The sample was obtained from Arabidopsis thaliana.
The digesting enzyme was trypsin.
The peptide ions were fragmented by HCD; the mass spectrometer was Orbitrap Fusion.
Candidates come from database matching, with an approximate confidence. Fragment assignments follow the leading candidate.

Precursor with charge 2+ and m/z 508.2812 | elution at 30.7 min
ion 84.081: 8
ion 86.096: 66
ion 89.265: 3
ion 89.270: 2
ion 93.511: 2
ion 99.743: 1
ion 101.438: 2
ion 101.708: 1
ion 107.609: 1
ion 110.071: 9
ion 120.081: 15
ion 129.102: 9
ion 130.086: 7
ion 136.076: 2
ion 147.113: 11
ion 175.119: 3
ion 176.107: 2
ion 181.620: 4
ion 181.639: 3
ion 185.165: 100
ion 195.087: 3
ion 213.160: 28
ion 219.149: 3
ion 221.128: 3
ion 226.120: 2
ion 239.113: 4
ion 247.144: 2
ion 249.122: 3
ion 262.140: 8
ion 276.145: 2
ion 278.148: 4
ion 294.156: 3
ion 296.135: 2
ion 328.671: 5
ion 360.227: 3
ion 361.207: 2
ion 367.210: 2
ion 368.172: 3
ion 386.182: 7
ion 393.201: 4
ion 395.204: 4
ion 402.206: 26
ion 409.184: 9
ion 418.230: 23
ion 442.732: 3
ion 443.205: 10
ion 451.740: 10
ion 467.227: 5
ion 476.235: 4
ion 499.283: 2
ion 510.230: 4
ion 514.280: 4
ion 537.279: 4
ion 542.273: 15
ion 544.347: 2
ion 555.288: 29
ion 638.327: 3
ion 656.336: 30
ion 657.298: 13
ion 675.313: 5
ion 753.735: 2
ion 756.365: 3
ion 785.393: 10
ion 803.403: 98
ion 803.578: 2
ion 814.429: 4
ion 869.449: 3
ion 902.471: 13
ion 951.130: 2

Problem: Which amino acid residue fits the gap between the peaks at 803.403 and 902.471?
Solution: Observed 99.068, residue mass 99.068, matched to valine (V).

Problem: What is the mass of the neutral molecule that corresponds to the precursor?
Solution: With 1.00728 as the proton mass, (m/z − 1.00728) × 2 = 1014.548 Da.

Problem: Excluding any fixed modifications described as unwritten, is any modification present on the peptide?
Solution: No modification to report.

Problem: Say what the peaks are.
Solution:
m/z 147.11: y(1)+
m/z 262.14: y(2)+
m/z 361.21: y(3)+
m/z 418.23: y(4)+
m/z 555.29: y(5)+
m/z 278.15: y(5)++
m/z 656.34: y(6)+
m/z 328.67: y(6)++
m/z 803.40: y(7)+
m/z 402.21: y(7)++
m/z 902.47: y(8)+
m/z 451.74: y(8)++
m/z 213.16: b(2)+
m/z 360.23: b(3)+
m/z 869.45: b(8)+
m/z 129.10: y(1)-H2O+
m/z 130.09: y(1)-NH3+
m/z 537.28: y(5)-H2O+
m/z 638.33: y(6)-H2O+
m/z 785.39: y(7)-H2O+
m/z 393.20: y(7)-H2O++
m/z 442.73: y(8)-H2O++
m/z 185.17: a(2)+
m/z 195.09: internal HG
m/z 219.15: internal VF-CO
m/z 221.13: internal FT-CO
m/z 239.11: internal TH
m/z 247.14: internal VF
m/z 249.12: internal FT
m/z 294.16: internal HGV
m/z 296.14: internal THG
m/z 368.17: internal FTH-H2O
m/z 386.18: internal FTH
m/z 395.20: internal THGV
m/z 409.18: internal HGVD
m/z 443.21: internal FTHG
m/z 84.08: K-NH3 immonium
m/z 86.10: L/I immonium
m/z 110.07: H immonium
m/z 120.08: F immonium

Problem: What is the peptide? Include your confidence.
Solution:
  LVFTHGVDK, 0.99

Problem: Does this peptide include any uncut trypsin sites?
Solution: No missed cleavages.

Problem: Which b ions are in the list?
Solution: b2, b3 and b8.

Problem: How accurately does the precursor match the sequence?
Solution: m/z calculated: 508.2822. Resulting error: -2.0 ppm.

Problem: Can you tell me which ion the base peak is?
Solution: Assignment for m/z 185.165: a(2)+, i.e. the first 2 residues (LV), charge 1+, minus CO.